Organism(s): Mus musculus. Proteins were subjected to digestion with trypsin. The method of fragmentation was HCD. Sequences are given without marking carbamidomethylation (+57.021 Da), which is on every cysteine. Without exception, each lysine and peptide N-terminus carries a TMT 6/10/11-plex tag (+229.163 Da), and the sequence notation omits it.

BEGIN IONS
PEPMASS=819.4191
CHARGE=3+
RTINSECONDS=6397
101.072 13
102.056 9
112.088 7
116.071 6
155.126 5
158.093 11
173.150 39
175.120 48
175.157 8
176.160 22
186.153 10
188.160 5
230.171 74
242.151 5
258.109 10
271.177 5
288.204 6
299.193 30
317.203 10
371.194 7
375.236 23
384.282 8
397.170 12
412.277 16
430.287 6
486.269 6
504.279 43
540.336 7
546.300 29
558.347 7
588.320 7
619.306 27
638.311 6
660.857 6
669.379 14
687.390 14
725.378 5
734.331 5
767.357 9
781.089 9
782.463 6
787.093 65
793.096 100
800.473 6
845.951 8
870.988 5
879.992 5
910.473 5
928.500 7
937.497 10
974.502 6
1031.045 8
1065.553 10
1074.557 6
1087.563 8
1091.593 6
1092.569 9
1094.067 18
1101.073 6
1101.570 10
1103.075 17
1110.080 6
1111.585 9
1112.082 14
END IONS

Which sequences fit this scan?
S(+79.97)IQEIQELDKDDESLR
Certainty: high, 99%

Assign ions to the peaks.
cleaved tag at 230.171, y1+ at 175.120, y4+ at 504.279, y7++ at 546.300, y5+ at 619.306, y3+ at 375.236, b2-H3PO4+ at 412.277, b4-H3PO4+ at 669.379, Q immonium at 101.072, b1+ at 397.170, y1-NH3+ at 158.093, b15-H3PO4++ at 1092.569, b4+ at 767.357, E immonium at 102.056, b3-H3PO4+ at 540.336, internal IQE at 371.194, R-NH3 immonium at 112.088, internal DKD at 588.320, b5-H3PO4+ at 782.463, y7-NH3+ at 1074.557, y7+ at 1091.593, y4-H2O+ at 486.269, b3+ at 638.311, y2+ at 288.204, y2-NH3+ at 271.177, y6+ at 734.331, b11-H2O++ at 910.473